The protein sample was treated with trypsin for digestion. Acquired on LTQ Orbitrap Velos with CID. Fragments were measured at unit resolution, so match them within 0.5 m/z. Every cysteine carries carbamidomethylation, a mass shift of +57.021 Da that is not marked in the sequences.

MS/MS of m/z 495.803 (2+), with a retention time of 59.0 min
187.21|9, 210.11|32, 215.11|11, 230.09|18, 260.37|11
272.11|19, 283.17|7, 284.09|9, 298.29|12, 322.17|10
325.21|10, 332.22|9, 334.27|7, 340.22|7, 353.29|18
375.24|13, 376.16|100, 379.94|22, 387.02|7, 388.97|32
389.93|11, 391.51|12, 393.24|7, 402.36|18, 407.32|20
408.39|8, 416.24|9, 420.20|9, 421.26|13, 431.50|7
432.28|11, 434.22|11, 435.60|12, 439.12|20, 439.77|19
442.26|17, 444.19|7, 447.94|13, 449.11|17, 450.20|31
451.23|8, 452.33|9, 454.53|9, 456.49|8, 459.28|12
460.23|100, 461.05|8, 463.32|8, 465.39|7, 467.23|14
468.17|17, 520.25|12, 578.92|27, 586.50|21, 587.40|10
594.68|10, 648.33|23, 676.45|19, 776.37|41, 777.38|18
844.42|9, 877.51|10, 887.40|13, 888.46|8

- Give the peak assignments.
  m/z 407.32: y3 +FIK
m/z 520.25: y4 +I
m/z 648.33: y5 +Q
m/z 776.37: y6 +Q
m/z 388.97: y6++
m/z 877.51: y7 +T
m/z 215.11: b2 +LT
m/z 844.42: b7
m/z 325.21: b3-H2O
m/z 187.21: a2
m/z 777.38: y6 isotope

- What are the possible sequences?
  #1 LTQQIFIK (secure)

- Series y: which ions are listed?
  y3, y4, y5, y6 and y7.

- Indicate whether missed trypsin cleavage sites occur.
  Count: 0.

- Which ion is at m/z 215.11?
  Peak m/z 215.11 -> b2: the first 2 residues (LT), charge 1+.